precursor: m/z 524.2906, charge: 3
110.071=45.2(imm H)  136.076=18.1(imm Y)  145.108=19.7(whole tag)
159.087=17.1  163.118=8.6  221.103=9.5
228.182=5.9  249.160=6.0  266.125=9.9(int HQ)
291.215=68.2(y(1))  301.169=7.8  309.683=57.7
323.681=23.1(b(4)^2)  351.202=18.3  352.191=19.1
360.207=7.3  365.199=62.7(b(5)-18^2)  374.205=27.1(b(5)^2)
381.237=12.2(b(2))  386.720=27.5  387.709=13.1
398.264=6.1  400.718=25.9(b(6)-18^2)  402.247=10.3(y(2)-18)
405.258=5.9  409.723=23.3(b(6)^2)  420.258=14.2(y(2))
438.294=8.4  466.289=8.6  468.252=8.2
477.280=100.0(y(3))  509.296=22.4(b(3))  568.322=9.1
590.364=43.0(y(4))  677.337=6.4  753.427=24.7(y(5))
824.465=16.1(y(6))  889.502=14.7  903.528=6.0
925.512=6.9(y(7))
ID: [iTRAQ4plex]-VHQHTAYIGEK[iTRAQ4plex]
Certainty: 99%
Chemical formula: C65[13C]6H111N19[15N]2O19 | Monoisotopic mass: 1569.8507 Da | Precursor mass error: -0.5 ppm | Backbone bonds with an ion: 9 of 10 | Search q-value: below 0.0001

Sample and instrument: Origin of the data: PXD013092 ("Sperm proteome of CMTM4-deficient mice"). The sample was sourced from Mus musculus. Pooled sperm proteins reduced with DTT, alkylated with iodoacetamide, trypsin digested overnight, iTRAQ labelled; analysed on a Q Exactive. The sample: material: sperm; itraq mix: Cmtm4 knockout and wild type. Proteins were cut into peptides with trypsin. MS used: Q Exactive.